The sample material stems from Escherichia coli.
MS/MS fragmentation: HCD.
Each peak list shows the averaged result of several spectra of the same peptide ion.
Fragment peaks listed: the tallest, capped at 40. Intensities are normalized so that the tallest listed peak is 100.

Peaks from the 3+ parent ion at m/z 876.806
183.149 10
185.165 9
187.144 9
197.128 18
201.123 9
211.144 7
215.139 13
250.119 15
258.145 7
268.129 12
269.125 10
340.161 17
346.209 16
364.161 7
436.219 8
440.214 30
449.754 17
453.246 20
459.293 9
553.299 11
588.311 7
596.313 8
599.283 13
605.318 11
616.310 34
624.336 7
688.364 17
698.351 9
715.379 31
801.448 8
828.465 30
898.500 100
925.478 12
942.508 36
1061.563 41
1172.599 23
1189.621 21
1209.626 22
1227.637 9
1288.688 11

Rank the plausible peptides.
* PGNALYVINPSTLVQYPLNDIAQK: 0.99

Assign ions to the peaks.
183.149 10 internal PL-CO
185.165 9 n/a
187.144 9 internal TL-CO
197.128 18 internal TL-H2O
201.123 9 n/a
211.144 7 internal PL
215.139 13 internal TL
250.119 15 n/a
258.145 7 y2-NH3
268.129 12 n/a
269.125 10 b3
340.161 17 b4
346.209 16 y3
364.161 7 n/a
436.219 8 b5-NH3
440.214 30 internal PLND
449.754 17 y8++
453.246 20 b5
459.293 9 y4
553.299 11 internal PLNDI
588.311 7 a6
596.313 8 n/a
599.283 13 b6-NH3
605.318 11 n/a
616.310 34 b6
624.336 7 internal PLNDIA
688.364 17 y6
698.351 9 b7-NH3
715.379 31 b7
801.448 8 y7
828.465 30 b8
898.500 100 y8
925.478 12 b9-NH3
942.508 36 b9
1061.563 41 y9
1172.599 23 y10-NH3
1189.621 21 y10
1209.626 22 b12-H2O
1227.637 9 b12
1288.688 11 y11